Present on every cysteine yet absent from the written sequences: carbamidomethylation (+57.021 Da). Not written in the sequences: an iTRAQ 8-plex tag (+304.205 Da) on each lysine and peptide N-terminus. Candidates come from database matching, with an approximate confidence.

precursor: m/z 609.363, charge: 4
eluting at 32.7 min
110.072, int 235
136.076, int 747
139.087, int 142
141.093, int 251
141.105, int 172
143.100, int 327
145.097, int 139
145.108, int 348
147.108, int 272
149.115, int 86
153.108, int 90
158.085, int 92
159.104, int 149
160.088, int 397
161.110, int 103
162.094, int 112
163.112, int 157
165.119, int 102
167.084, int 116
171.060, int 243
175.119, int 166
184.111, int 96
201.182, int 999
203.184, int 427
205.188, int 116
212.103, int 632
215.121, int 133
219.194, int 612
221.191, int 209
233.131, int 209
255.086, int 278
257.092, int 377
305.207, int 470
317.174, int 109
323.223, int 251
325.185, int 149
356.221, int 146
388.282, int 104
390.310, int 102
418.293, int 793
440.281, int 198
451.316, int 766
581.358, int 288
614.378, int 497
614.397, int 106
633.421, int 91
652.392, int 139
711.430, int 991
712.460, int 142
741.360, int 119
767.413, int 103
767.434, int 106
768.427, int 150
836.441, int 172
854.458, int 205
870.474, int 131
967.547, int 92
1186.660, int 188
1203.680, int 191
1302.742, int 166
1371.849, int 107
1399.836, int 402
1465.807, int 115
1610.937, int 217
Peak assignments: {"451.316": "y1", "614.378": "y2", "711.430": "y3", "356.221": "y3++", "418.293": "b1", "581.358": "b2", "652.392": "b3", "767.434": "b4", "854.458": "b5", "967.547": "b6", "1399.836": "b7", "1610.937": "b9", "836.441": "b5-H2O", "1371.849": "a7", "325.185": "int. PNI", "633.421": "int. SLK", "136.076": "immonium Y"}
Matches: {"IYADSLKPNIPYK": "99%"}
Share of listed intensity explained: 36%
Bonds covered: 11 of 12
Source protein: Afadin (Afdn, Q9QZQ1)
Neutral mass: 2433.423 Da
Stretches of unproven order: P8-N9

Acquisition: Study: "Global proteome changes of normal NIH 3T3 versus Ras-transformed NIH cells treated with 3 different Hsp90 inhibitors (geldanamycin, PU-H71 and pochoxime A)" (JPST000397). Species sampled: Mus musculus. Sample details: material: cultured fibroblast cells; time: 24 h treatment; medium: DMEM with 10% fetal bovine serum; mixed in run: normal NIH-3T3 and Ras-transformed NIH-3T3 cells treated with vehicle (DMSO), geldanamycin, PU-H71 or pochoxime A. Proteins were digested with trypsin. Instrument for these spectra: TripleTOF 5600.